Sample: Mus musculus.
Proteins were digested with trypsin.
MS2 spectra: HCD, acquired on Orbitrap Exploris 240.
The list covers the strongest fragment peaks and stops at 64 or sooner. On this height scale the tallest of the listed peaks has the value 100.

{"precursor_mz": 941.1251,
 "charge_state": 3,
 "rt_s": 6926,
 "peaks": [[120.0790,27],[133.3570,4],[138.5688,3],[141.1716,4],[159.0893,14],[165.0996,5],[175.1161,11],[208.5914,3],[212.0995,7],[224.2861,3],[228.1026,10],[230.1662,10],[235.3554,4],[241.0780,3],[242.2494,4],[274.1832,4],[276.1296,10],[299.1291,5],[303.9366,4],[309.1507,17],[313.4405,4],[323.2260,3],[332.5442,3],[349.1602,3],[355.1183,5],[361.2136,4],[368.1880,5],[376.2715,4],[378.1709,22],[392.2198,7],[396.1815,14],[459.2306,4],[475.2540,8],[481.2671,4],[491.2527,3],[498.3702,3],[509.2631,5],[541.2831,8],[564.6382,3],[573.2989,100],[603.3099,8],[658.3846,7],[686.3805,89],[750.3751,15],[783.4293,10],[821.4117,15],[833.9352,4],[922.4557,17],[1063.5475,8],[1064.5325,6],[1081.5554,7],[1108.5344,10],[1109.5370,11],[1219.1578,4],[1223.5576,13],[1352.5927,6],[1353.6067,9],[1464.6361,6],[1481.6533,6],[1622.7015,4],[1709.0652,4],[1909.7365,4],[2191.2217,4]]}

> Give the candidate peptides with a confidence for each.
[TMT6plex]-LDDIPPNSLFQEDWTAFQNSVR
Conf.: 99%
Alternatives: none

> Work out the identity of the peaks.
573.2989: b3
686.3805: b4
120.0790: immonium F
922.4557: y8
309.1507: int PPN
821.4117: y7
750.3751: y6
396.1815: int PPNS
159.0893: immonium W
1223.5576: y10
1109.5370: y9 iso1
175.1161: y1
1108.5344: y9
783.4293: b5
276.1296: int FQ
230.1662: whole tag
1353.6067: y11 iso1
1063.5475: b8-H2O
475.2540: y4
603.3099: y5
658.3846: a4
1081.5554: b8
212.0995: int PN
1352.5927: y11
1064.5325: b8-NH3
299.1291: int PNS
509.2631: int PPNSL
274.1832: y2
361.2136: y3